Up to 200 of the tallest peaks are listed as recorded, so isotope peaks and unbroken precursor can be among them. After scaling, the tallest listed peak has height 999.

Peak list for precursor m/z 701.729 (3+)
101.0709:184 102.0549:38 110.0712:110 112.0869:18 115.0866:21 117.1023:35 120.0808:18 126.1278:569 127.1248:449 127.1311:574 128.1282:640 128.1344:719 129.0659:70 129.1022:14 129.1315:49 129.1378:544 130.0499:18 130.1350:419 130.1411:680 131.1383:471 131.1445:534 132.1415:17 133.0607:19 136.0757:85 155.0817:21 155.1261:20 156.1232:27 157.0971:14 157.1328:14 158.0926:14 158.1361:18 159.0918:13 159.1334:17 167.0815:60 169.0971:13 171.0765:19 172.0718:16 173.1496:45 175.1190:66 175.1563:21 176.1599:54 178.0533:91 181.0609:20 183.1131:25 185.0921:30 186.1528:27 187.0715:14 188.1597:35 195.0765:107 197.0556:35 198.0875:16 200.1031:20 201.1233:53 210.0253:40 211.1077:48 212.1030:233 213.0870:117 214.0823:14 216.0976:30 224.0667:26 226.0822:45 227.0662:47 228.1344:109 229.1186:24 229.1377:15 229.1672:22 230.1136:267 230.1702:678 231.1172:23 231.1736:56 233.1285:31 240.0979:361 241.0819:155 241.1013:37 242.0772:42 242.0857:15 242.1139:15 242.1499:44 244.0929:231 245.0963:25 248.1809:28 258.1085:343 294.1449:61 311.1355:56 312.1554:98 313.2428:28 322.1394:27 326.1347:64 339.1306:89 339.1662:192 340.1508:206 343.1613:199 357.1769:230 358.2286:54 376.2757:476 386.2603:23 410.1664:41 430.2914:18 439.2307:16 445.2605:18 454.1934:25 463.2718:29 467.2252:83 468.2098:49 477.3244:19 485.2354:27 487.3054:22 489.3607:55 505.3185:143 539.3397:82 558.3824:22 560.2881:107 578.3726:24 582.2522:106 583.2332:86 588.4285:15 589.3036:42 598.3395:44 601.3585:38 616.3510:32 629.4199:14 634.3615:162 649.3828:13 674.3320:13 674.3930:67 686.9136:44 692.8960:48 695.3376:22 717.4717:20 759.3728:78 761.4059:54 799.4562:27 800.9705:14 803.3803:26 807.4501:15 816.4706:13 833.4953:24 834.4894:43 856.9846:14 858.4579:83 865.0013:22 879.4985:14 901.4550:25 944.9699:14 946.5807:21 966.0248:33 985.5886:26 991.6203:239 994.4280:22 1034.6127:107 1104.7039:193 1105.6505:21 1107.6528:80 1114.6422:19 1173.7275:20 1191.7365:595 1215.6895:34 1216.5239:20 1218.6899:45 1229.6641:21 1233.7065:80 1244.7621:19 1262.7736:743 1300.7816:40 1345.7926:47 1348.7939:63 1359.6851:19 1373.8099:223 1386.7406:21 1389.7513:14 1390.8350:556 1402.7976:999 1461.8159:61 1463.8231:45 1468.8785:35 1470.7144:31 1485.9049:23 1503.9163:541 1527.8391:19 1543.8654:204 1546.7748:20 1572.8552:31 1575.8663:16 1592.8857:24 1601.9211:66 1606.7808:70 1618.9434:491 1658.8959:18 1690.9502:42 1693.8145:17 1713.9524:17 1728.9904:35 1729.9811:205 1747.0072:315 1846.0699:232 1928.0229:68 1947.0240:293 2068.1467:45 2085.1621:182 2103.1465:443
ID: QEVQDLQASLK(tmt)EEK(tmt) - confident, 99%
Calculated monoisotopic mass: 2102.1625 Da
Intensity explained: 68%
From protein: Early endosome antigen 1 (EEA1, Q15075)
Position in protein: 90-103
Residues whose order the peaks leave open: Q1-E2
Explained peaks: 1262.7736 is y7, 128.1344 is reporter ion, 130.1411 is reporter ion, 230.1702 is cleaved tag, 128.1282 is reporter ion, 1191.7365 is y6, 127.1311 is reporter ion, 126.1278 is reporter ion, 1390.8350 is y8, 129.1378 is reporter ion, 1503.9163 is y9, 131.1445 is reporter ion, 1618.9434 is y10, 376.2757 is y1, 131.1383 is reporter ion, 127.1248 is reporter ion, 130.1350 is reporter ion, 240.0979 is b2-H2O, 258.1085 is b2, 1747.0072 is y11, 230.1136 is a2, 991.6203 is y4, 1846.0699 is y12, 244.0929 is int(QD), 357.1769 is b3, 1373.8099 is y8-NH3, 340.1508 is b3-NH3, 1729.9811 is y11-NH3, 343.1613 is int(VQD), 1104.7039 is y5, 339.1662 is b3-H2O, 101.0709 is a1, 634.3615 is y3, 241.0819 is b2-NH3, 505.3185 is y2, 228.1344 is int(VQ), 582.2522 is b5-H2O, 583.2332 is b5-NH3, 467.2252 is b4-H2O, 1601.9211 is y10-NH3, 231.1736 is cleaved tag M+1, 201.1233 is int(SL), 129.1315 is reporter ion, 468.2098 is b4-NH3, 211.1077 is int(EV-H2O), 686.9136 is y8-H2O^2, 242.1499 is int(LQ), 102.0549 is imm. E, 241.1013 is b2-H2O M+1, 1728.9904 is y11-H2O, 616.3510 is y3-H2O, 216.0976 is int(QD-CO), 485.2354 is b4, 183.1131 is int(SL-H2O), 245.0963 is int(QD) M+1, 229.1186 is int(EV), 231.1172 is a2 M+1, 1485.9049 is y9-H2O, 865.0013 is y11-H2O^2, 695.3376 is b6-H2O, 558.3824 is int(SLK(tmt)), 487.3054 is y2-H2O, 1173.7275 is y6-H2O, 200.1031 is int(QA), 1244.7621 is y7-H2O, 132.1415 is reporter ion M+1, 242.0857 is b2-NH3 M+1, 229.1377 is int(VQ) M+1, 800.9705 is y10-H2O^2, 629.4199 is int(ASLK(tmt))

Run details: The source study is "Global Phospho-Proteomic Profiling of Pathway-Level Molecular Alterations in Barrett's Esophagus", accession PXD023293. The sample material stems from Homo sapiens. Recorded for this sample: material: esophageal biopsy; multiplexed: Barrett's esophagus, paired adjacent normal and non-Barrett's control biopsies. The enzyme used for digestion was trypsin. MS used: Q Exactive HF-X. Multiply charged fragments may be listed at their singly charged m/z, since the data were charge-deconvoluted.